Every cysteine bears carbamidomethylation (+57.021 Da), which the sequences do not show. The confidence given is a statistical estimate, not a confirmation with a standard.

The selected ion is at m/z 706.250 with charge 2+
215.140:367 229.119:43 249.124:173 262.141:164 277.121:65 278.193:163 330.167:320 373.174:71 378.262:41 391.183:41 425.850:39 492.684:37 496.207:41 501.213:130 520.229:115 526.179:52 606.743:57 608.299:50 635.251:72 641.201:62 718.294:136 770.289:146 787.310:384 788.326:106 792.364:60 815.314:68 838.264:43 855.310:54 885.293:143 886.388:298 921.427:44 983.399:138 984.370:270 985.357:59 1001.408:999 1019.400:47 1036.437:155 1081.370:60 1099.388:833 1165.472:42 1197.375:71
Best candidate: TLDVS(ph)T(ph)DEEDK (99%)
Mods: phosphorylation on S5 and phosphorylation on T6; Molecular formula: C50H84N12O31P2; Calculated mass: 1410.4841 Da; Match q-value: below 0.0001; Protein match: Intron Large complex component GCFC2 (GCFC2, P16383); Precursor neutral mass: 1410.485 Da; Order taken from the database: T1-L2, V4-T6, D10-K11
Annotation: y_9-H3PO4 1099.39, b_2 215.14, b_3 330.17, y_8-H3PO4 984.37, y_2 262.14, y_7-H3PO4 885.29, y_6-H3PO4 718.29, y_4 520.23, y_5 635.25, y_3-H2O 373.17, y_9 1197.38, y_10-H3PO4++ 606.74, internal LD 229.12, y_3 391.18, y_8-H3PO4++ 492.68

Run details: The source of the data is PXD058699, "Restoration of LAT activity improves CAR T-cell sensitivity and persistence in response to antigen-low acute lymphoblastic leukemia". Organism of origin: Homo sapiens. Enzymatic digestion was performed using trypsin. MS instrument: Q Exactive HF-X. The peak lists were processed by MaxQuant, which moves fragments of known charge to their 1+ m/z.